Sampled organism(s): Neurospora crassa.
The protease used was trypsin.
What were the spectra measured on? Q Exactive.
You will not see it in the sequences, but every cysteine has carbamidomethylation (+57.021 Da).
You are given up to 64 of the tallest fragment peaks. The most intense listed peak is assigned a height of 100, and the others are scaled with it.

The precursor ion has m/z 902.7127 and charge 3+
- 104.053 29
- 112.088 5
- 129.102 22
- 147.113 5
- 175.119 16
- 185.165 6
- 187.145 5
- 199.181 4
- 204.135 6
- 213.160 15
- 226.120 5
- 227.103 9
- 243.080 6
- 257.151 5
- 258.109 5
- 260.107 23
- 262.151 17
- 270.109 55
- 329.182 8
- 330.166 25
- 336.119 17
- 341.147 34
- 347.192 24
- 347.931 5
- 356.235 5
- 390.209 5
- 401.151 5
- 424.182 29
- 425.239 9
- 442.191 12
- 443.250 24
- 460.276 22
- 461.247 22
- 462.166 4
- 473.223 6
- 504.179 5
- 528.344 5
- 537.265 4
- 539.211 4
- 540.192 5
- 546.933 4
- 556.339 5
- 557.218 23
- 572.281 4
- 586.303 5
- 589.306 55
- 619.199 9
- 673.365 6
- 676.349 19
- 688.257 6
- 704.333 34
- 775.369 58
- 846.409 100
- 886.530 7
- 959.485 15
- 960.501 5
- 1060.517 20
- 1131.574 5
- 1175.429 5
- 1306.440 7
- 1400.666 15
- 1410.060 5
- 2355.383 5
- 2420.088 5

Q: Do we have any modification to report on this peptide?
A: None.

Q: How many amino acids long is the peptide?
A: The peptide is 25 residues long.

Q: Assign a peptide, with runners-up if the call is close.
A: MQEDDPENTDMPGDATLAADQAQSR
How sure: 0.99

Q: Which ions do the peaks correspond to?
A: imm(M) at 104.053; imm(R-NH3) at 112.088; y1 at 175.119; int PE at 227.103; b2-NH3 at 243.080; int QE at 258.109; b2 at 260.107; y2 at 262.151; int PGD at 270.109; int PEN at 341.147; y3 at 390.209; int DMPG at 401.151; int PENT at 442.191; y4 at 461.247; int NTDM at 462.166; b4 at 504.179; int PENTD at 557.218; y5-NH3 at 572.281; y5 at 589.306; b5 at 619.199; int PENTDM at 688.257; y6 at 704.333; y7 at 775.369; y8 at 846.409; y9 at 959.485; y11 at 1131.574; b10 at 1175.429; b11 at 1306.440; y14 at 1400.666

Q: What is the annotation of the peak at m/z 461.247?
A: The peak at m/z 461.247 belongs to y4, i.e. the last 4 residues (AQSR), charge 1+.

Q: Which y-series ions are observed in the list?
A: y1, y2, y3, y4, y5, y6, y7, y8, y9, y11 and y14.